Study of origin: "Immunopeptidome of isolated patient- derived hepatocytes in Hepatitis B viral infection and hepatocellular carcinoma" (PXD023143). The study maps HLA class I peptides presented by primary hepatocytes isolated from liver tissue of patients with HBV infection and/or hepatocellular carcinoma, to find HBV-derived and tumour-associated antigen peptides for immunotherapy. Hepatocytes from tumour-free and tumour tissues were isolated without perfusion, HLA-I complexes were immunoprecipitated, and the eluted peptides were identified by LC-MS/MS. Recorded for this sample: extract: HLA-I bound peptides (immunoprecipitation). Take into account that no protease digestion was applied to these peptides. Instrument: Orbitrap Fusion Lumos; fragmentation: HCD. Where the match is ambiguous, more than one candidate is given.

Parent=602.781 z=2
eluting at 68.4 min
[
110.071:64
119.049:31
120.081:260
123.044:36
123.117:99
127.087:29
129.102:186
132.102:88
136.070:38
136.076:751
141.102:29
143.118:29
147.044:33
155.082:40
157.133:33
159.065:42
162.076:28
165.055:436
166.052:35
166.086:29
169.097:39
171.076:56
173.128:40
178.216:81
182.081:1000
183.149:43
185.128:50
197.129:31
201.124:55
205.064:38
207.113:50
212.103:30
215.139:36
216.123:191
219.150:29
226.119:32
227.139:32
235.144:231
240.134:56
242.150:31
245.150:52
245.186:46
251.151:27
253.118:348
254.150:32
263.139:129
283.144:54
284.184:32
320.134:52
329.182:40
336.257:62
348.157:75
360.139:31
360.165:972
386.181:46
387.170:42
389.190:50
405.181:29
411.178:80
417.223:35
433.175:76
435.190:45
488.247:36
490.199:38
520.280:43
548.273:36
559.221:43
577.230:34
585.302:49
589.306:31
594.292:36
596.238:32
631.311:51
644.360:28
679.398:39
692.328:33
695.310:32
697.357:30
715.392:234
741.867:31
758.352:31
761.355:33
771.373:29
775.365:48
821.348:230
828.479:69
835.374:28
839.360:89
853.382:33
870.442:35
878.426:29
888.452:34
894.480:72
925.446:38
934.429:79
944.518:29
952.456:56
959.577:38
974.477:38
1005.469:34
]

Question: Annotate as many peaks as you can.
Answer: 182.081 (y(1) +Y); 253.118 (y(2) +A); 263.139 (b(2) +YV); 435.190 (b(4) +GD); 548.273 (b(5) +L); 695.310 (b(6) +M[Oxidation]); 839.360 (b(8) +GS); 952.456 (b(9) +L); 878.426 (y(9)-CH4SO); 631.311 (b(6)-CH4SO); 775.365 (b(8)-CH4SO); 821.348 (b(8)-H2O); 888.452 (b(9)-CH4SO); 934.429 (b(9)-H2O); 1005.469 (b(10)-H2O); 235.144 (a(2)); 520.280 (a(5)); 329.182 (int GSLA); 405.181 (int LM[Oxidation]GS); 433.175 (int GDLM[Oxidation]); 136.076 (Y immonium)

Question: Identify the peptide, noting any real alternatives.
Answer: YVGDLM[Oxidation]GSLAY (very strong, 99%)

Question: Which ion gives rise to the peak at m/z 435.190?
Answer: The ion b(4) accounts for m/z 435.190: the first 4 residues (YVGD), charge 1+.